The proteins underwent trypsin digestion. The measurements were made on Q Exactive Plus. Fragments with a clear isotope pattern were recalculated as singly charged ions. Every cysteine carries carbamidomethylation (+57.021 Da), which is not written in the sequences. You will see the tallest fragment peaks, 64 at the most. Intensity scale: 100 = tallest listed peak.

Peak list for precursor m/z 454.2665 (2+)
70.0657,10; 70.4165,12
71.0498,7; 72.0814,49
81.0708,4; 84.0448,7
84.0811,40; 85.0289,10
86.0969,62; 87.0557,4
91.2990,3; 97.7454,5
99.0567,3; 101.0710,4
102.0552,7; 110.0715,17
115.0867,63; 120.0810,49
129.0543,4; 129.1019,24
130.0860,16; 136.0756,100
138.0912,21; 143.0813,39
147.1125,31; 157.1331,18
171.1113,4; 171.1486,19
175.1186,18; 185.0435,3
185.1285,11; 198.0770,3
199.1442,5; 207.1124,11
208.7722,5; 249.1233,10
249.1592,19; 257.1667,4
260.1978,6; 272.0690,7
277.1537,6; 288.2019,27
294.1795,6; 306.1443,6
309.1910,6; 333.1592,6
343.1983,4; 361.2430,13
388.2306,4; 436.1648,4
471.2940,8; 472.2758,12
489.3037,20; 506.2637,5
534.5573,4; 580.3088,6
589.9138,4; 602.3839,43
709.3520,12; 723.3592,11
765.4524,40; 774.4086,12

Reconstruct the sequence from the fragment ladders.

The 2+ precursor ion, m/z 454.2665, has neutral mass 906.518 Da.

y ions: C-terminus first, starting mass water plus a proton (19.018):
y1 147.1125: +128.0947 = K
y2 260.1978: +113.0853 = L/I
y3 361.2430: +101.0452 = T
y4 489.3037: +128.0607 = Q
y5 602.3839: +113.0802 = L/I
y6 765.4524: +163.0685 = Y
From the final y ion to the whole peptide (MH+): 142.07 = a gap consistent with A + A

Start at 1.007 (a proton) and follow the b series from the N-terminus:
b2 143.0813: +142.0740 = a gap consistent with A + A
b3 306.1443: +163.0630 = Y

Result: <gap 142.0740>YLQTLK, incomplete where a mass is shown. Mass does not tell L from I, so L stands for either.

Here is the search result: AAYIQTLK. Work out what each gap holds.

142.0740: AA, 142.074 by calculation
The whole peptide comes to 906.517 Da, against 906.518 measured.

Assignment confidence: 99%
Marked peaks: 84.0448 -> imm. Q-NH3, 84.0811 -> imm. K-NH3, 86.0969 -> imm. L/I, 101.0710 -> imm. Q, 115.0867 -> a2+, 129.1019 -> y1-H2O+, 130.0860 -> y1-NH3+, 136.0756 -> imm. Y, 143.0813 -> b2+, 147.1125 -> y1+, 249.1592 -> int YI-CO, 260.1978 -> y2+, 277.1537 -> int YI, 306.1443 -> b3+, 343.1983 -> int IQT, 361.2430 -> y3+, 471.2940 -> y4-H2O+, 472.2758 -> y4-NH3+, 489.3037 -> y4+, 506.2637 -> int YIQT, 602.3839 -> y5+, 765.4524 -> y6+